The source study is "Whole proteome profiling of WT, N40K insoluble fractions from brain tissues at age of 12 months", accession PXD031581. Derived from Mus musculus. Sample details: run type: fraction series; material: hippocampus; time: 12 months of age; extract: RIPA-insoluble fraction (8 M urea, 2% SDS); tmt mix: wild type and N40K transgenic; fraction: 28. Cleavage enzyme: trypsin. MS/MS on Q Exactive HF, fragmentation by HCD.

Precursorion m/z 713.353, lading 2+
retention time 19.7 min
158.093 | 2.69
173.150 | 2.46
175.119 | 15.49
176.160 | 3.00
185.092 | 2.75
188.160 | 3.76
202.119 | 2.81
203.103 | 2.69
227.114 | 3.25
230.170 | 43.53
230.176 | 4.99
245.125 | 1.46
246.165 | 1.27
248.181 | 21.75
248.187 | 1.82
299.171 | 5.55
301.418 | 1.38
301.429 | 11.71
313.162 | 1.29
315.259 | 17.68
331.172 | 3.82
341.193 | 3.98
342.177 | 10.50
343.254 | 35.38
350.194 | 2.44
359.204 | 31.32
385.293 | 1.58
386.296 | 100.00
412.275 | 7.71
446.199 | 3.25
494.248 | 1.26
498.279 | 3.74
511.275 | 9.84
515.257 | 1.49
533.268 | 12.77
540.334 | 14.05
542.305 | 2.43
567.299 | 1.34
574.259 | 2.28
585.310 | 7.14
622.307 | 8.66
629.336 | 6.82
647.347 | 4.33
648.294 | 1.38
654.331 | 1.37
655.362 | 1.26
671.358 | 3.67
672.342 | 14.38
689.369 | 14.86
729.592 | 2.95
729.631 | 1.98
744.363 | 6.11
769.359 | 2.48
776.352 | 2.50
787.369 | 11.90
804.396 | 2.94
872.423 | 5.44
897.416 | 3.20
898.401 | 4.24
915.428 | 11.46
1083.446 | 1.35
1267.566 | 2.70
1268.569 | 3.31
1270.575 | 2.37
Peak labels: 158.09 y1-NH3, 175.12 y1, 230.17 cleaved tag, 245.13 y2-NH3, 313.16 int SSR-H2O, 315.26 a1, 331.17 int SSR, 341.19 y3-H2O, 342.18 y3-NH3, 343.25 b1, 359.20 y3, 446.20 int DSSR, 494.25 b2, 498.28 y4-NH3, 585.31 y5-NH3, 622.31 b3, 671.36 y6-H2O, 672.34 y6-NH3, 689.37 y6, 787.37 y7-NH3, 804.40 y7, 915.43 y8-NH3, 1083.45 y9
Peptide matches:
1) [TMT6plex]-LC[Trioxidation]QDSSRPSR: 90%
Formula: C52[13C]4H97N18[15N]O22S
Explained intensity: 48%
Protein match: Serine/threonine-protein kinase DCLK2 (Dclk2, Q6PGN3)
Precursor neutral mass: 1424.691 Da